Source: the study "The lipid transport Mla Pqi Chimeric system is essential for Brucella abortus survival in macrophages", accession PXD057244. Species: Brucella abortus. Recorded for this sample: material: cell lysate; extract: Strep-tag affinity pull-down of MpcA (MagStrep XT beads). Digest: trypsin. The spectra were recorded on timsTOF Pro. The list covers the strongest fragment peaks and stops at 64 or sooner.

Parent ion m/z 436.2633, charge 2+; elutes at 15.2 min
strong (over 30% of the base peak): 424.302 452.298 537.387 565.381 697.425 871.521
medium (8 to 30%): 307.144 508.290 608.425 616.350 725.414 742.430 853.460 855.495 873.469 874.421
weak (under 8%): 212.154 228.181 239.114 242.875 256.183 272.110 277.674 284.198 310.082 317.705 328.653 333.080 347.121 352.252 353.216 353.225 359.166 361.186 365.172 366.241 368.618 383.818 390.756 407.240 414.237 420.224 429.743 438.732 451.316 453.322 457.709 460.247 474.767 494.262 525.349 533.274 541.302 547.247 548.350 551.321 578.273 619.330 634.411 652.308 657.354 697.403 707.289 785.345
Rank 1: RVPVLC(+57.02)K - 0.95
Modified residues: carbamidomethylation on C6; Theoretical neutral mass: 870.5109 Da; Explained intensity: 54%; Bonds covered: 5 of 6; Taxon: Brucella abortus; Measured neutral mass: 870.512 Da
Fragment assignments: 228.181 a2 | 307.144 y2 | 353.225 b3 | 420.224 y3 | 424.302 a4 | 452.298 b4 | 537.387 a5 | 548.350 b5-NH3 | 565.381 b5 | 616.350 y5 | 725.414 b6 | 871.521 p